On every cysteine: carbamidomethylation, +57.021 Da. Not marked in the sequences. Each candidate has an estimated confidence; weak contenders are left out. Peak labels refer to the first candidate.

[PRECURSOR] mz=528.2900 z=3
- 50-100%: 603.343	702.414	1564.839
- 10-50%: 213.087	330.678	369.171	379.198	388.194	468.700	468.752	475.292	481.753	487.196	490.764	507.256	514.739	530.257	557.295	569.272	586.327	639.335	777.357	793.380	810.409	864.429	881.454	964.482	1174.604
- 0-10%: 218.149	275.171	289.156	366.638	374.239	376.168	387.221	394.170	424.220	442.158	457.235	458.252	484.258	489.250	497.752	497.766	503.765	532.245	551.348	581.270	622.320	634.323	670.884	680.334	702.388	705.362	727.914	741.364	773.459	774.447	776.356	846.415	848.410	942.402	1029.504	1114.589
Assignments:
y2 +AK: 218.149
y3 +G: 275.171
y4 +V: 374.239
y5 +T: 475.292
y6 +Q: 603.343
y7 +V: 702.414
y8 +A: 773.459
y11^2 +PEN: 557.295
y13^2 +VK: 670.884
y14^2 +N: 727.914
b7: 810.409
b8 +A: 881.454
b9^2 +V: 490.764
y6-17: 586.327
b7-17: 793.380
b8-17: 864.429
b9-18^2: 481.753
Candidate: QNVKPENAVQTVGAK
Confidence: 0.99
PTMs: none | Molecular formula: C67H115N21O23 | Calculated monoisotopic mass: 1581.8475 Da | Error: +0.4 ppm | Intensity explained: 37% | Precursor neutral mass: 1581.848 Da

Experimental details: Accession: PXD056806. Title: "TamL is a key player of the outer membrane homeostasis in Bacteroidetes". The sample is from Flavobacterium johnsoniae. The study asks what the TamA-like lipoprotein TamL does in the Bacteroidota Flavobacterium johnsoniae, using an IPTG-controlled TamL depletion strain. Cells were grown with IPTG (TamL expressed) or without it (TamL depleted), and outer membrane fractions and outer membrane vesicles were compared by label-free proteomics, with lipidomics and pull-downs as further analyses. Conditions of this sample: medium: CYE medium. For digestion, trypsin was used. Tandem mass spectra were obtained on timsTOF Pro.